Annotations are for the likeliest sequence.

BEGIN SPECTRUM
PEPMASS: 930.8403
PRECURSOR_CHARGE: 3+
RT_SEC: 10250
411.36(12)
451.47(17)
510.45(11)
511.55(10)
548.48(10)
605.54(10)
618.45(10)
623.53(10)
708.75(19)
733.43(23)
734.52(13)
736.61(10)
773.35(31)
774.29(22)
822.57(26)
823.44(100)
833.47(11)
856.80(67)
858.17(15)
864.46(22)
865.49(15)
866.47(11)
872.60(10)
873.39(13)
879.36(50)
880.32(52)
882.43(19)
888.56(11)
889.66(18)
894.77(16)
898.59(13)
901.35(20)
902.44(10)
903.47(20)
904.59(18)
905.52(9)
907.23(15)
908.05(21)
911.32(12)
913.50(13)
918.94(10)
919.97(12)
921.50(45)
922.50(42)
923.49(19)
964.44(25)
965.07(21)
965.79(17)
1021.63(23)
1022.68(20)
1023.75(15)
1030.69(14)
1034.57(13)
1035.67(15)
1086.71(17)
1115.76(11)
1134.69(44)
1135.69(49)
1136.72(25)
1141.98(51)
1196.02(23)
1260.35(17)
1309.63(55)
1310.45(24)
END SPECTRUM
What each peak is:
- y5+, 618.45
- b11++, 708.75
- y6+, 733.43
- y6+ isotope, 734.52
- b12++, 773.35
- b13++, 822.57
- b5-H2O+, 833.47
- y7+, 864.46
- y7+ isotope, 865.49
- b14++, 879.36
- y8-H2O+, 903.47
- y8+, 921.50
- b7+, 1021.63
- y9+, 1034.57
- b8+, 1134.69
- b19-H2O++, 1135.69
Hits: {"[+304.2071]-TLSNMGILPALEVILGMDDTQVR": "confident"}
Modifications: a TMTpro tag on the N-terminus | Formula: C115[13C]7H209N29[15N]2O38S2 | Calculated mass: 2789.4992 Da | Matched intensity: 29% | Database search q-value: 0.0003 | Source protein: Serine/threonine-protein phosphatase 4 regulatory subunit 3A (PPP4R3A, Q6IN85) | Residues: 356-378

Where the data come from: Organism of origin: Homo sapiens. Sample conditions: strain: HEK293T; material: cultured cells; extract: AHA-labelled newly synthesized proteins, streptavidin enrichment. The protease used was trypsin. Acquisition details: instrument Orbitrap Fusion Lumos, fragmentation CID. MS2 resolution: low (0.5 m/z tolerance).